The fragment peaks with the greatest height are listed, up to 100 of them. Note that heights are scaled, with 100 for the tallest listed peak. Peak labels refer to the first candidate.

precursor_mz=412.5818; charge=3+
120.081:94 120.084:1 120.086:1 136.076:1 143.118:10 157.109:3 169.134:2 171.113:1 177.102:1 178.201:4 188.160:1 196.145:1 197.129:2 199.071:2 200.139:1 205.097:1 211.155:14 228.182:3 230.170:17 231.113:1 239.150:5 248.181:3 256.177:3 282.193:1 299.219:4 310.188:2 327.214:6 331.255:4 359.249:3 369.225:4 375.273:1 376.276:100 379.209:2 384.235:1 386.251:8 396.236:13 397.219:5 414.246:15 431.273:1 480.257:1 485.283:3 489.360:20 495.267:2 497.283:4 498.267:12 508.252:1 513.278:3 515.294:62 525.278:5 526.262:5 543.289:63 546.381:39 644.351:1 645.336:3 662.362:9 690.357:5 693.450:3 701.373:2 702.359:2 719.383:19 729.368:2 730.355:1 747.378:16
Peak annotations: 376.28: y1; 489.36: y2; 546.38: y3; 693.45: y4; 256.18: b2; 327.21: b3; 414.25: b4; 543.29: b5; 690.36: b6; 747.38: b7; 359.25: y1-NH3; 239.15: b2-NH3; 120.08: b2-NH3++; 310.19: b3-NH3; 396.24: b4-H2O; 397.22: b4-NH3; 525.28: b5-H2O; 526.26: b5-NH3; 729.37: b7-H2O; 730.36: b7-NH3; 228.18: a2; 299.22: a3; 386.25: a4; 515.29: a5; 662.36: a6; 719.38: a7; 143.12: internal VA-CO; 171.11: internal VA; 177.10: internal FG-CO; 205.10: internal FG; 230.17: tag ion
First choice: RVASEFGLK[TMT6plex]
Probability correct: 0.99
Other candidates: none close
Chemical formula: C53[13C]4H95N14[15N]O15 | Precursor mass error: -0.1 ppm | Intensity explained: 86% | Bond coverage: 7 of 8 | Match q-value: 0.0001 | From protein: Cystathionine gamma-lyase (Cth, Q8VCN5) | Species: Mus musculus | Order not shown by the fragments: R1-V2

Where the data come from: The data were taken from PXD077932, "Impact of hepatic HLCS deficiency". In terms of species, the sample is from Mus musculus. The peptides result from digestion with trypsin. Tandem mass spectra were obtained on Orbitrap Fusion Lumos by means of HCD fragmentation.